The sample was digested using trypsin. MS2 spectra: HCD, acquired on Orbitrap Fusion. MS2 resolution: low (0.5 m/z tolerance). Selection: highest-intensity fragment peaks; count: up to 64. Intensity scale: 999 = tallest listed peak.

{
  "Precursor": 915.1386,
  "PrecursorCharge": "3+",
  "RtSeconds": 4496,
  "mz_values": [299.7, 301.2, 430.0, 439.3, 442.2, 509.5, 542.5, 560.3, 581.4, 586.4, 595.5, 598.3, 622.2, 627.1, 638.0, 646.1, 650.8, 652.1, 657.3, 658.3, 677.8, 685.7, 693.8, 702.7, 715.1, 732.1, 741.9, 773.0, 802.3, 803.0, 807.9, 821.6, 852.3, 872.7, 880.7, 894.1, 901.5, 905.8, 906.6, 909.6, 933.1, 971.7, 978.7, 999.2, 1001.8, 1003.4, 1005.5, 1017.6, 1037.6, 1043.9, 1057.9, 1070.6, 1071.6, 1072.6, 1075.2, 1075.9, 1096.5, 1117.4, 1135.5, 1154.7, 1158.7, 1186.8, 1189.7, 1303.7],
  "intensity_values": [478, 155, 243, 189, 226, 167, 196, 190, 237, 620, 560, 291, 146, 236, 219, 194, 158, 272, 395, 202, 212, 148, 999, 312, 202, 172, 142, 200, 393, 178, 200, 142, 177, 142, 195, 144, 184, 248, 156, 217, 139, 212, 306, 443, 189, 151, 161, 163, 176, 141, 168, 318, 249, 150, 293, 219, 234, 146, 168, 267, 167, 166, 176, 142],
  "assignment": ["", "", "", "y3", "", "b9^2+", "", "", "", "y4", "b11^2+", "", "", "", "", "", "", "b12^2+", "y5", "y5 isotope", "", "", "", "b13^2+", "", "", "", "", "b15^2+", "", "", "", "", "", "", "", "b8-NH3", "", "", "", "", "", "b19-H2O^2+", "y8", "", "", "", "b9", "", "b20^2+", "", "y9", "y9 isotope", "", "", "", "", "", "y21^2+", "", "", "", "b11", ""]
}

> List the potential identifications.
- MQLTGLHHVTAITAQAADNLAFYTR (99%)

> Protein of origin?
Dioxygenase (Q93LX2), residues 1 to 25 (not unique: other genes encoding it, 3).

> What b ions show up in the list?
b9, b11, b12, b13, b15 and b20.